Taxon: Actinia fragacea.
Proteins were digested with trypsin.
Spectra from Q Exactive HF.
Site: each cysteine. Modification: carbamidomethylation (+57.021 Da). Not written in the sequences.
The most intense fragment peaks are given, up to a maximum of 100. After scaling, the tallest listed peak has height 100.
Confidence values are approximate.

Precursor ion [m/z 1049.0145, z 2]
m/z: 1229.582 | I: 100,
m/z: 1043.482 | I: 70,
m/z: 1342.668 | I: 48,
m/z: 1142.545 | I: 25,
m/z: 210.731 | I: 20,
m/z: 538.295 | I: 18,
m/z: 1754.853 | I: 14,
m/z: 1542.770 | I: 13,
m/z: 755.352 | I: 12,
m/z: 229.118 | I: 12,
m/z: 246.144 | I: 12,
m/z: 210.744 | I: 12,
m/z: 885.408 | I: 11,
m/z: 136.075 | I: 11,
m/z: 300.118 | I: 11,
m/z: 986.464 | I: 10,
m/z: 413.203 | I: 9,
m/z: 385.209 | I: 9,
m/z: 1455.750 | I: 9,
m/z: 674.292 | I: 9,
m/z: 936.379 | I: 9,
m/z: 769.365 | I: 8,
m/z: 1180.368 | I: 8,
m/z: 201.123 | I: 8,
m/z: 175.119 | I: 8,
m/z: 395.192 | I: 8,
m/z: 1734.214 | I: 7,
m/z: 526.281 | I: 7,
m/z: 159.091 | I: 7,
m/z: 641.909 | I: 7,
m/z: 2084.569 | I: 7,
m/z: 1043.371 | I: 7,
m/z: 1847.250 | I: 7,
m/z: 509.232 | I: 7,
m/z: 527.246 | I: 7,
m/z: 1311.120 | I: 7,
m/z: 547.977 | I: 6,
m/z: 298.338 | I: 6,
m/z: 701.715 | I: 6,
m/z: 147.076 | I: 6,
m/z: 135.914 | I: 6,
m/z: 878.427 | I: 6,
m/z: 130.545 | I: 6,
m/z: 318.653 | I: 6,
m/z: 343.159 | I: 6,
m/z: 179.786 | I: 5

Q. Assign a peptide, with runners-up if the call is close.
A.
#1 VENPDSLISVGTMTDSLYR [very strong]

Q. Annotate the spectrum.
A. {"1229.582": "y11", "1043.482": "y9", "1342.668": "y12", "1142.545": "y10", "538.295": "y4", "1754.853": "y16", "1542.770": "y14", "755.352": "b7", "229.118": "b2", "885.408": "y7", "136.075": "imm. Y", "300.118": "int. PDS", "986.464": "y8", "413.203": "int. PDSL", "1455.750": "y13", "201.123": "a2", "175.119": "y1", "343.159": "b3"}

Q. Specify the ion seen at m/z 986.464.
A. mz=986.464; ion=y8; description=the last 8 residues (TMTDSLYR), charge 1+

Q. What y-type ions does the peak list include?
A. y1, y4, y7, y8, y9, y10, y11, y12, y13, y14 and y16.

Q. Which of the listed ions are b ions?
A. b2, b3 and b7.

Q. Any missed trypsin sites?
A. No missed sites.